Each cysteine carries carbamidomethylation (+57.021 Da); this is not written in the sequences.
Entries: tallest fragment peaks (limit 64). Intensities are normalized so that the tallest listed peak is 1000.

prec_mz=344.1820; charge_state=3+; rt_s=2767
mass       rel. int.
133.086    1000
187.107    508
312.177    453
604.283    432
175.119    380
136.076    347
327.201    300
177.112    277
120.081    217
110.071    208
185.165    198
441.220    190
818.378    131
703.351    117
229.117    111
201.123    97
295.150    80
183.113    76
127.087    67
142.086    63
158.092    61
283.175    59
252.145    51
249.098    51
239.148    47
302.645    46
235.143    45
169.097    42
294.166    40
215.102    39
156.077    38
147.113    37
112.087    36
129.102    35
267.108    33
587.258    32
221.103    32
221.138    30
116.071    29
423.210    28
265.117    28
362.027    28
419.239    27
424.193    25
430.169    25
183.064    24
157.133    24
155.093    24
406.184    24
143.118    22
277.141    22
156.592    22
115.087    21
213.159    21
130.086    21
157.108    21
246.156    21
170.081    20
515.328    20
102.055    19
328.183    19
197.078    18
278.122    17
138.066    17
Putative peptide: VLDVYEHR, very strong, 99%
Modified residues: none | Theoretical neutral mass: 1029.5243 Da | Share of listed intensity explained: 57% | Bond coverage: 6 of 7 | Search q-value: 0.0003 | Observed mass: 1029.524 Da
Marked peaks: 175.12 [y1], 312.18 [y2], 156.59 [y2 2+], 441.22 [y3], 604.28 [y4], 302.65 [y4 2+], 703.35 [y5], 818.38 [y6], 213.16 [b2], 328.18 [b3], 157.11 [y1-H2O], 158.09 [y1-NH3], 294.17 [y2-H2O], 295.15 [y2-NH3], 423.21 [y3-H2O], 424.19 [y3-NH3], 587.26 [y4-NH3], 185.17 [a2], 187.11 [internal DV-CO], 201.12 [internal LD-CO], 215.10 [internal DV], 229.12 [internal LD], 249.10 [internal EH-H2O], 267.11 [internal EH], 430.17 [internal YEH], 102.06 [E immonium], 110.07 [H immonium], 112.09 [R-NH3 immonium], 136.08 [Y immonium]

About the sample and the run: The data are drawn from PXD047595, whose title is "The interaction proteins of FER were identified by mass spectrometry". Organism(s): Arabidopsis thaliana. The sample: genotype: FER-GFP transgenic; treatment: FER-GFP pull-down. Digestion of the proteins employed trypsin. The mass spectrometer used was Q Exactive Plus, with HCD as the fragmentation method.